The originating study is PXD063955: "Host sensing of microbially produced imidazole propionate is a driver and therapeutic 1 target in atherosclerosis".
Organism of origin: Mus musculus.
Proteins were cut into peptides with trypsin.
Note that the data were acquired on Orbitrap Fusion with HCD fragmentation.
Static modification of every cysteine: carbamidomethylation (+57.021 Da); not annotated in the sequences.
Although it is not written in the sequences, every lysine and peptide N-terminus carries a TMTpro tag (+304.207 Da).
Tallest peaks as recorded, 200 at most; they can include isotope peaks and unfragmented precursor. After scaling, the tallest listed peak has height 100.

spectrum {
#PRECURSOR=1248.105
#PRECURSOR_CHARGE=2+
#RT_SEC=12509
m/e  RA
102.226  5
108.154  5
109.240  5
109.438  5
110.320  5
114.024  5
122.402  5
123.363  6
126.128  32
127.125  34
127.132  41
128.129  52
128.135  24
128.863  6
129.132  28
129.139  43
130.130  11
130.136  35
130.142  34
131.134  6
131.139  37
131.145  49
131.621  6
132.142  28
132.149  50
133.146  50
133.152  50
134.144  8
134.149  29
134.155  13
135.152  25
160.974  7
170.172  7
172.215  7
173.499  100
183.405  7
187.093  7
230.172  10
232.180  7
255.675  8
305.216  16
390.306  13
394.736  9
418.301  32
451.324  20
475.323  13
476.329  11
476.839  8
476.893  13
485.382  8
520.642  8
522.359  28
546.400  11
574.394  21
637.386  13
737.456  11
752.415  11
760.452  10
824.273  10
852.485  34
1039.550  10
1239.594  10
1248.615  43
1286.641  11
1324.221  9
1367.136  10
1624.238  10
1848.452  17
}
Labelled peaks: 451.324: y1 +K, 522.359: y2 +A, 637.386: y3 +D, 752.415: y4 +D, 418.301: b1 +L, 475.323: b2 +G, 574.394: b3 +V, 737.456: b4 +Y, 852.485: b5 +D, 390.306: a1, 546.400: a3, 1239.594: prec-NH3++, 305.216: intact tag, 126.128: reporter, 127.125: reporter, 127.132: reporter, 128.129: reporter, 128.135: reporter, 129.132: reporter, 129.139: reporter, 130.130: reporter, 130.136: reporter, 130.142: reporter, 131.134: reporter, 131.139: reporter, 131.145: reporter, 132.142: reporter, 132.149: reporter, 133.146: reporter, 133.152: reporter, 134.144: reporter, 134.149: reporter, 134.155: reporter, 135.152: reporter
Likeliest peptide: LGVYDADGDGDFDVDDAK
ID confidence: near certain, 99%
PTMs: only the fixed ones | Elemental formula: C96[13C]14H165N21[15N]4O40 | Theoretical neutral mass: 2494.1997 Da | Backbone bonds with an ion: 9 of 17 | Protein match: Aspartyl/asparaginyl beta-hydroxylase (Asph, Q8BSY0) | Species: Mus musculus | Neutral mass: 2494.195 Da | Residues whose order the peaks leave open: A6-V14